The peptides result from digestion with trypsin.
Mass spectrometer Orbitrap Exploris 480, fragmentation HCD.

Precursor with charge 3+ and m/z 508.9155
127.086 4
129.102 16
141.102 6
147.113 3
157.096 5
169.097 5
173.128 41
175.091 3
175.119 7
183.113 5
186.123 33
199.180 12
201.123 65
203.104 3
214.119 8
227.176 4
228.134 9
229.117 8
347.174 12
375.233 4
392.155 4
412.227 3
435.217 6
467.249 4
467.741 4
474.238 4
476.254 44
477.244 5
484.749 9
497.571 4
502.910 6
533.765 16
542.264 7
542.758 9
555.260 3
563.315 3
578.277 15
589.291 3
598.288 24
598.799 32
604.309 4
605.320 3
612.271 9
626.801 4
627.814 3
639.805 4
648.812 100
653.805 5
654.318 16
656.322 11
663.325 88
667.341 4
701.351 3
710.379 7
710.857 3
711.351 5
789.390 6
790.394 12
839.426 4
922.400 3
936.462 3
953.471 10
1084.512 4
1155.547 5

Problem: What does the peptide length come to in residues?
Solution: 12 residues in total.

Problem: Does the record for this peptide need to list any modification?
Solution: Nope.

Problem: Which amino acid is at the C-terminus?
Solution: Residue: arginine (R).

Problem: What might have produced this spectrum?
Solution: DLTEDQRYEISR
Assignment confidence: 99%
Competing matches: n/a

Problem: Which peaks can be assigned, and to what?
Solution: y1 = 175.119, y3 = 375.233, y5 = 667.341, y6^2+ = 412.227, y7^2+ = 476.254, y8^2+ = 533.765, y9^2+ = 598.288, y10^2+ = 648.812, b2 = 229.117, y7-H2O^2+ = 467.249, y7-NH3^2+ = 467.741, y10-H2O^2+ = 639.805, a2 = 201.123, precursor-H2O^3+ = 502.910
Another precursor seems to contribute: NVGVAMNEFKSNSK [z=3] - y1 = 147.113, b2 = 214.119, y4 = 435.217, y5 = 563.315, y6 = 710.379, y7 = 839.426, y8 = 953.471, y9 = 1084.512, y10 = 1155.547